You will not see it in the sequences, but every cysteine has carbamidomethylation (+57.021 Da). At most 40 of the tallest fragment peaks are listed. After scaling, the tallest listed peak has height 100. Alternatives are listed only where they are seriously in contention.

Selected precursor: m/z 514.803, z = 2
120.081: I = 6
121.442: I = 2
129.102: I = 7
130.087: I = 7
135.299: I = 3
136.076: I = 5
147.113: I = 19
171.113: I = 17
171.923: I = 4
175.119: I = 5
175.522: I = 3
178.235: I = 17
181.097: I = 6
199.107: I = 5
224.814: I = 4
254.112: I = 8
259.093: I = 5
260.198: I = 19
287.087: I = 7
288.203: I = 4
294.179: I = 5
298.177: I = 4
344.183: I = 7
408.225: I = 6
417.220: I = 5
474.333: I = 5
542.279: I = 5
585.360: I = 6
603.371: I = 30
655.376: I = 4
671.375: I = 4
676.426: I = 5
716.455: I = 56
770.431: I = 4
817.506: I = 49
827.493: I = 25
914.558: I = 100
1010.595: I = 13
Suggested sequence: GGPTLETLLK
Match confidence: high, 99%
Calculated mass: 1027.5914 Da; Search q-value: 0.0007; Protein match: Uncharacterized protein LOC113495789 isoform X1 (LOC113495789, A0A7E5VQC4); Location: 497-506; Species: Trichoplusia ni
Fragment ions: 129.102 -> y1-18, 130.087 -> y1-17, 147.113 -> y1, 171.113 -> internal PT-28, 181.097 -> internal PT-18, 199.107 -> internal PT, 260.198 -> y2, 344.183 -> internal TLE, 408.225 -> b5-18, 474.333 -> y4, 542.279 -> internal PTLET, 585.360 -> y5-18, 603.371 -> y5, 716.455 -> y6, 817.506 -> y7, 914.558 -> y8

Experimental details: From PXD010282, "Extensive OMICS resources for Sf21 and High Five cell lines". Species listed for the study: Spodoptera frugiperda and Trichoplusia ni. The sample: strain: High Five; material: cells; extract: tryptic peptides, high pH reversed-phase prefractionated; method: MaxQuant Andromeda peak list, HCD FTMS. Cleavage enzyme: trypsin. Charge deconvolution was applied to those fragments whose charge was readable.